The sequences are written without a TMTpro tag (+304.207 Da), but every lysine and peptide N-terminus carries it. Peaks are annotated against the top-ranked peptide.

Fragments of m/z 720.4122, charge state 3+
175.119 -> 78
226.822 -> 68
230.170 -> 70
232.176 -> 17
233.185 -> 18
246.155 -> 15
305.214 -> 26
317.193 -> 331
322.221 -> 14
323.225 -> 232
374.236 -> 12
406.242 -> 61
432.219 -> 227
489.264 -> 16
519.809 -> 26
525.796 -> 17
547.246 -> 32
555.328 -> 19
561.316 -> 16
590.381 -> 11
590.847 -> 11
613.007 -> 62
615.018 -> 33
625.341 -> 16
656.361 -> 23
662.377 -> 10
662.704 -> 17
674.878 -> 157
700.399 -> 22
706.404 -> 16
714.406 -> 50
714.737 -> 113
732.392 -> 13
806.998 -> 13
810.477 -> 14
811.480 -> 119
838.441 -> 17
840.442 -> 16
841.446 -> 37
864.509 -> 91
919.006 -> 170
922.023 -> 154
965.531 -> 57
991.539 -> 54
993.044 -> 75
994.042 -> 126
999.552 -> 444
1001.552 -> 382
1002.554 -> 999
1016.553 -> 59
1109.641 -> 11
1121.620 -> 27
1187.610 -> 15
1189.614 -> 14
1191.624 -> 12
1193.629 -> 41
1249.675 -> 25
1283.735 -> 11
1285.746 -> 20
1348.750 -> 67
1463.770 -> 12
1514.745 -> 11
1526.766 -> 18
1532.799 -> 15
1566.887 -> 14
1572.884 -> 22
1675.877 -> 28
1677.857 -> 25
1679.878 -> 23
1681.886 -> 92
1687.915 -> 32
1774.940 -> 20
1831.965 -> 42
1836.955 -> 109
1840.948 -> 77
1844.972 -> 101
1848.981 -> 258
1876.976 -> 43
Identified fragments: -
Suggested sequence: none found
Observed mass: 2158.215 Da

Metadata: Enzymatic digestion was performed using trypsin. MS used: Orbitrap Fusion Lumos.